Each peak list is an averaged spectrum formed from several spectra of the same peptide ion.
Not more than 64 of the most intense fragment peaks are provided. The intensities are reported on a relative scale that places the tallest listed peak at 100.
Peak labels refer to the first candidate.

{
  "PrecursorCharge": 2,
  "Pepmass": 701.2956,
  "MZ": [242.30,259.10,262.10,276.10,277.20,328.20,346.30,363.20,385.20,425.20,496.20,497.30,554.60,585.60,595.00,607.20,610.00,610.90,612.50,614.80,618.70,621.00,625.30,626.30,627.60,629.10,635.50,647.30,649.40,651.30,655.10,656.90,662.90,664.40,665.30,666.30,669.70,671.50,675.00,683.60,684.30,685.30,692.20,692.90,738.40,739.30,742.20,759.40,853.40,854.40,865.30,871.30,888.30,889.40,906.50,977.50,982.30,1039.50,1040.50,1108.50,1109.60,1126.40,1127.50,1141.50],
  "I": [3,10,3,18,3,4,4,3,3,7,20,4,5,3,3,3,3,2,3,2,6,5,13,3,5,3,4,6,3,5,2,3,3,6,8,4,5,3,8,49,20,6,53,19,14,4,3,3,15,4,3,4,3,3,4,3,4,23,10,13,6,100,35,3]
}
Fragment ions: 259.10 -> y2-NH3, 276.10 -> y2, 363.20 -> y3, 647.30 -> b6-NH3, 664.40 -> b6, 692.20 -> parent-H2O 2+, 738.40 -> y6, 739.30 -> y6 13C, 853.40 -> y7, 854.40 -> y7 13C, 1039.50 -> b9, 1040.50 -> b9 13C, 1108.50 -> b10-H2O, 1109.60 -> b10-H2O 13C, 1126.40 -> b10, 1127.50 -> b10 13C
Peptide: MTNSDDDLFSEK
Certainty: likely, 80%
Alternatives: MTNSDDLDFSEK (long shot, 5%); none of these (long shot, 15%)
Two adjacent residues could be the other way round.

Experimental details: Organism of origin: Schizosaccharomyces pombe. Fragmented by CID. Fragments were measured at unit resolution, so match them within 0.5 m/z.